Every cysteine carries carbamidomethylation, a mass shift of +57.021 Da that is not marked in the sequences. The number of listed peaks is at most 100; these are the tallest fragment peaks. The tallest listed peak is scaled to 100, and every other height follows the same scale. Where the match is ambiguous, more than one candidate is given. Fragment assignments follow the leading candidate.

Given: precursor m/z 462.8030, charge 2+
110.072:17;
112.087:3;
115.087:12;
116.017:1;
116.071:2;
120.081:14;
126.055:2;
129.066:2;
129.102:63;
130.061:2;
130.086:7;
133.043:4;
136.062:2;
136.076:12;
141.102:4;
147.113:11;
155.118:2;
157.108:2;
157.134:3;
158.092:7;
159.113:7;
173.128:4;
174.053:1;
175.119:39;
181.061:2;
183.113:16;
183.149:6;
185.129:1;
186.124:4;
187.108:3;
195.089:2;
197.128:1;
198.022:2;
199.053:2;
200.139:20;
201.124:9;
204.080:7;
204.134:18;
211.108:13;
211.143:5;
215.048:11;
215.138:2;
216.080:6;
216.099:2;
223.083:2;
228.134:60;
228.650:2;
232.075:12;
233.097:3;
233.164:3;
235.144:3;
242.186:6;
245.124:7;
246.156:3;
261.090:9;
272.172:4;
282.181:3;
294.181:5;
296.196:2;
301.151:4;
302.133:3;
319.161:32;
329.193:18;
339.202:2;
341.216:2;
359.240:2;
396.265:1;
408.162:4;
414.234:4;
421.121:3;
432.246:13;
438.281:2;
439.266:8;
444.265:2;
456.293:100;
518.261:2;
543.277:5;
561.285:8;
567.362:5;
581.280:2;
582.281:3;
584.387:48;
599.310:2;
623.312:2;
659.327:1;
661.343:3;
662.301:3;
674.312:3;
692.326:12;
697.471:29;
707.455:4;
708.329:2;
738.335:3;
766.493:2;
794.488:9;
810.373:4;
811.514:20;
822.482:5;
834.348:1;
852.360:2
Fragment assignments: 175.119: y(1), 246.156: y(2), 359.240: y(3), 456.293: y(4), 228.650: y(4) 2+, 584.387: y(5), 697.471: y(6), 811.514: y(7), 228.134: b(2), 341.216: b(3), 157.108: y(1)-H2O, 158.092: y(1)-NH3, 438.281: y(4)-H2O, 439.266: y(4)-NH3, 567.362: y(5)-NH3, 794.488: y(7)-NH3, 211.108: b(2)-NH3, 200.139: a(2), 157.134: IA-CO internal, 183.149: PI-CO internal, 185.129: IA internal, 211.143: PI internal, 242.186: IK internal, 282.181: PIA internal, 112.087: imm(R-NH3)
Best candidate: LNIKPIAR
Assignment confidence: 99%
PTMs: none
Explained intensity: 46%
Bond coverage: 7 of 7
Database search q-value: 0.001
Protein match: acetyl-CoA C-acetyltransferase (LOC118276445, A0A2H1V442)
Protein positions: 299-306
Observed mass: 923.591 Da

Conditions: Species in the dataset: Spodoptera frugiperda and Trichoplusia ni. Sample conditions: strain: Sf21; material: cells; extract: tryptic peptides, high pH reversed-phase prefractionated; method: MaxQuant Andromeda peak list, HCD FTMS. Proteolytic enzyme: trypsin. Fragment peaks have been charge-reduced to 1+ wherever their charge could be determined.